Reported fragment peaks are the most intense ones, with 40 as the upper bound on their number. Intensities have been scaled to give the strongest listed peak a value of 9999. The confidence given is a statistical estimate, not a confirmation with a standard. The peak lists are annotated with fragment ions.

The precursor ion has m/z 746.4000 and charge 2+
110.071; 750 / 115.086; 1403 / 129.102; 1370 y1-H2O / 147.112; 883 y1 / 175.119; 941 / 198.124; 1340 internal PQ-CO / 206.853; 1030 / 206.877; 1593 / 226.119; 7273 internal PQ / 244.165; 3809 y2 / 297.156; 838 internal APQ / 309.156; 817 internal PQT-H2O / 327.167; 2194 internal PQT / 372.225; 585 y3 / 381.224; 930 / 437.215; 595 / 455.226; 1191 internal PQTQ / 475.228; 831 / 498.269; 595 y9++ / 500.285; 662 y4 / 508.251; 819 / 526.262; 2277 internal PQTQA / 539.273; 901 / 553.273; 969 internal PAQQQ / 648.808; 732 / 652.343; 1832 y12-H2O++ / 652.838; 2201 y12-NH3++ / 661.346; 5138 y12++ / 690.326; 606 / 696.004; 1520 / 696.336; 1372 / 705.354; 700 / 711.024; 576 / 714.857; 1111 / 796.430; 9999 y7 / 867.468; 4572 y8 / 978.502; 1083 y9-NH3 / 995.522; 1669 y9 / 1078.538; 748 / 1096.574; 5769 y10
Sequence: VAPQTQAPAQQQPK
Confidence: 0.99
Modified residues: none; Measured neutral mass: 1490.785 Da; Order not fixed by the main ion series: V1-A2, P3-Q4, P8-Q10

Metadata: Organism of origin: Homo sapiens. Sample details: strain: OVISE; material: cultured cells; genotype: ARID1A mutant with tet-inducible wild-type ARID1A; treatment: doxycycline (ARID1A induction); dose: 1 µg/ml; time: 96 h; medium: RPMI 1640 with 10% fetal calf serum. Peptides were fragmented with HCD.